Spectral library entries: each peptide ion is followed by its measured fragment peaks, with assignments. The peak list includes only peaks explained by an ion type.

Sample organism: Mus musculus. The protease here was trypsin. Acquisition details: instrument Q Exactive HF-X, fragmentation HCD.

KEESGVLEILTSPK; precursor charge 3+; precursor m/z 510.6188
129.102:100 <y1-H2O+>, 630.308:97 <b6+>, 244.166:83 <y2+>, 147.113:72 <y1+>, 545.330:71 <y5+>
432.245:58 <y4+>, 658.416:56 <y6+>, 787.457:40 <y7+>, 331.198:38 <y3+>, 872.435:34 <b8+>
531.241:24 <b5+>, 900.535:9 <y8+>, 985.526:8 <b9+>
Conf.: 99%

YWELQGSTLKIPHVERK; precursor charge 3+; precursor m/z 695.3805
765.438:100 <y6+>, 867.997:64 <y15++>, 322.155:61 <a2+>, 350.150:56 <b2+>, 803.479:36 <y14++>
682.903:35 <y12++>, 159.092:29 <imm. W>, 479.192:29 <b3+>, 878.526:21 <y7+>, 738.432:20 <y13-NH3++>
746.933:20 <y13++>, 383.222:15 <y6++>, 316.129:15 <WE internal>, 1006.632:13 <y8+>, 215.139:13 <TL internal>
961.541:12 <y16++ iso1>, 147.113:12 <y1+>, 371.192:12 <ELQ internal>, 242.152:11 <LQ internal>, 961.048:8 <y16++>
592.278:7 <b4+>, 432.259:6 <y3+>, 1364.811:6 <y12+>, 531.328:5 <y4+>, 1119.703:5 <y9+>
Conf.: 99%

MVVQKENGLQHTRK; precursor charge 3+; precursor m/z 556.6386
129.102:100 <y1-H2O+>, 203.121:91 <a2+>, 719.402:45 <y12++>, 231.117:39 <b2+>, 606.337:19 <y10++ iso1>
605.835:18 <y10++>, 661.355:18 <y11-NH3++>, 147.113:17 <y1+>, 670.366:16 <y11++ iso1>, 669.865:15 <y11++>
768.936:10 <y13++>, 1082.570:9 <y9+>, 404.265:8 <y3+>, 953.519:6 <y8+>, 839.472:5 <y7+>
330.184:4 <b3+>, 1210.664:3 <y10+>, 886.439:3 <b8+>, 1065.540:2 <y9-NH3+>
Conf.: 99%

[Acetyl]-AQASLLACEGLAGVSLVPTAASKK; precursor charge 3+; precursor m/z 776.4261
242.114:100 <b2+>, 702.416:90 <y7+>, 382.172:75 <b4-H2O+>, 1001.601:59 <y10+>, 1157.694:53 <y12+>
313.151:48 <b3+>, 495.257:43 <b5-H2O+>, 1228.731:37 <y13+>, 801.488:20 <y8+>, 400.182:18 <b4+>
851.466:16 <y18++>, 908.008:15 <y19++>, 201.124:15 <SL internal>, 914.571:15 <y9+>, 697.397:12 <b7+>
1100.668:11 <y11+>, 214.119:10 <a2+>, 626.356:9 <b6+>, 197.129:8 <VP internal>, 1398.836:8 <y15+>
173.129:7 <SL-CO internal>, 183.114:7 <SL-H2O internal>, 185.129:4 <LA internal>, 1701.913:2 <y18+>
Conf.: 99%

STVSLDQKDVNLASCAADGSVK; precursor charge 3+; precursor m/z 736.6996
837.376:100 <y9+>, 908.414:65 <y10+>, 270.145:37 <b3-H2O+>, 390.235:30 <y4+>, 750.344:29 <y8+>
189.087:25 <b2+>, 1004.476:24 <y11-NH3+>, 1187.586:22 <b11+>, 647.337:22 <y7+>, 576.299:22 <y6+>
171.077:18 <b2-H2O+>, 974.481:18 <b9+>, 173.129:17 <TV-CO internal>, 960.970:16 <y19++>, 201.123:15 <TV internal>
1135.543:15 <y12+>, 357.177:15 <b4-H2O+>, 161.092:15 <a2+>, 1073.550:14 <b10+>, 1021.500:13 <y11+>
1349.636:8 <y14+>, 375.188:8 <b4+>, 1010.503:8 <y20++>, 470.265:7 <b5-H2O+>, 333.216:5 <y3+>
1234.600:4 <y13+>, 1477.737:3 <y15+>, 1332.616:3 <y14-NH3+>
Conf.: 99%